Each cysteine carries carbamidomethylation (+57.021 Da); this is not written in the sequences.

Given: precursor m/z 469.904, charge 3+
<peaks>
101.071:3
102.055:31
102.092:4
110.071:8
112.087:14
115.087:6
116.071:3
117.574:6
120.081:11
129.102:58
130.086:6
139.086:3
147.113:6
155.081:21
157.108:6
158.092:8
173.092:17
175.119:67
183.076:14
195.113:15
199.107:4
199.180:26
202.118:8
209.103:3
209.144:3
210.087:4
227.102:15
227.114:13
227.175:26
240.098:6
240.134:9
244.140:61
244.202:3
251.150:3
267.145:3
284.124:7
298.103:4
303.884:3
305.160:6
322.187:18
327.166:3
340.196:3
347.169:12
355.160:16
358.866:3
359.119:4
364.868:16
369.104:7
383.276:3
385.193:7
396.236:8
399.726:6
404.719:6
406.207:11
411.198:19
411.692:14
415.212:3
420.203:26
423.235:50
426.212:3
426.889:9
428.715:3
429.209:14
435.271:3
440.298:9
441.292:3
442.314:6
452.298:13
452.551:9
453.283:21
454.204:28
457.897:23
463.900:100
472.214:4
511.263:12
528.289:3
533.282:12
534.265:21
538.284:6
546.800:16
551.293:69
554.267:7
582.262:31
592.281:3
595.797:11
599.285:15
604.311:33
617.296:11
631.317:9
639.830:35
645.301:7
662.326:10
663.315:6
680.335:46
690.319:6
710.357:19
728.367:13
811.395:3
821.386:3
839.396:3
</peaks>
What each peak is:
| m/z | ion |
|---|---|
| 175.119 | y1 +R |
| 322.187 | y2 +F |
| 423.235 | y3 +T |
| 551.293 | y4 +Q |
| 680.335 | y5 +E |
| 404.719 | y6++ +K |
| 546.800 | y8++ +RQ |
| 364.868 | y8+++ |
| 604.311 | y9++ +D |
| 639.830 | y10++ +A |
| 426.889 | y10+++ |
| 472.214 | b4 |
| 728.367 | b6 +QK |
| 429.209 | b7++ +E |
| 617.296 | b10++ +QTF |
| 157.108 | y1-H2O |
| 158.092 | y1-NH3 |
| 305.160 | y2-NH3 |
| 406.207 | y3-NH3 |
| 533.282 | y4-H2O |
| 534.265 | y4-NH3 |
| 267.145 | y4-H2O++ |
| 662.326 | y5-H2O |
| 663.315 | y5-NH3 |
| 538.284 | y8-NH3++ |
| 595.797 | y9-NH3++ |
| 631.317 | y10-NH3++ |
| 183.076 | b2-H2O |
| 298.103 | b3-H2O |
| 454.204 | b4-H2O |
| 582.262 | b5-H2O |
| 710.357 | b6-H2O |
| 839.396 | b7-H2O |
| 420.203 | b7-H2O++ |
| 102.055 | a1 |
| 173.092 | a2 |
| 463.900 | prec-H2O+++ |
| 528.289 | internal DRQK |
| 101.071 | imm. Q |
| 112.087 | imm. R-NH3 |
| 120.081 | imm. F |
Putative peptide: EADRQKEQTFR [near certain]
PTMs: none
Chemical formula: C58H94N20O21
Backbone bonds with an ion: 10 of 10
Protein's organism: Homo sapiens
Order not shown by the fragments: none

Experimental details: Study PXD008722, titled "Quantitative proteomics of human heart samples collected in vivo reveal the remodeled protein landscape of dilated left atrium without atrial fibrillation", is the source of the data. The material is from Homo sapiens. Conditions of this sample: material: right atrium biopsy; clinical group: mitral valve regurgitation; fraction: 6. The digesting enzyme was trypsin. The spectra come from Q Exactive, and fragmentation was by HCD.